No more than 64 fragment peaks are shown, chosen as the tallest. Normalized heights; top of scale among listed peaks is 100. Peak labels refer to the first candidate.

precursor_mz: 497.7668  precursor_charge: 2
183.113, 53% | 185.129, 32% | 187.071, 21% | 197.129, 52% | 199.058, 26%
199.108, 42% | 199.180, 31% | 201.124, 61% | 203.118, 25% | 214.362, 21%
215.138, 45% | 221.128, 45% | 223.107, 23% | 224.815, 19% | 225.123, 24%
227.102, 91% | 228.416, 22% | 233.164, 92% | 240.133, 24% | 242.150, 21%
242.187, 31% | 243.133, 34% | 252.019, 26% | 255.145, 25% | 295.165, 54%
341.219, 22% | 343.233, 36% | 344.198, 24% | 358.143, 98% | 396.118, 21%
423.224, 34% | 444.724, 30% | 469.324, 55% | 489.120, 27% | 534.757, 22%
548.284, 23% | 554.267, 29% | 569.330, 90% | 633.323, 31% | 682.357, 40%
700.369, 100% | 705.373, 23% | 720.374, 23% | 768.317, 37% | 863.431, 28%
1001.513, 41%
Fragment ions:
700.369	b6+
358.143	int(PEM)
569.330	b5+
295.165	y2+
682.357	b6-H2O+
343.233	b3+
242.187	b2+
863.431	b7+
Best candidate: KLTPEMYL [very strong]
Mods: none | Chemical formula: C46H75N9O13S | Precursor mass error: -1.5 ppm | Bond coverage: 5 of 7 | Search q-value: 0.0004 | Protein: Bacteriochlorophyllide d C-12(1)-methyltransferase (bchR, Q8KCU0) | Measured neutral mass: 993.519 Da

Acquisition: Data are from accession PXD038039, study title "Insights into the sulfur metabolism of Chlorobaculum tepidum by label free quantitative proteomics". The specimen is from Chlorobaculum tepidum TLS. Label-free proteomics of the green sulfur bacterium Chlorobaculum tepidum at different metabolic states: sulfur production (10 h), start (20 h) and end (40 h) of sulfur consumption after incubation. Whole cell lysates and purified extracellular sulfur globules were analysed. Conditions of this sample: material: whole cell lysate; time: 40 hours post incubation. The protease here was trypsin. MS/MS fragmentation: HCD.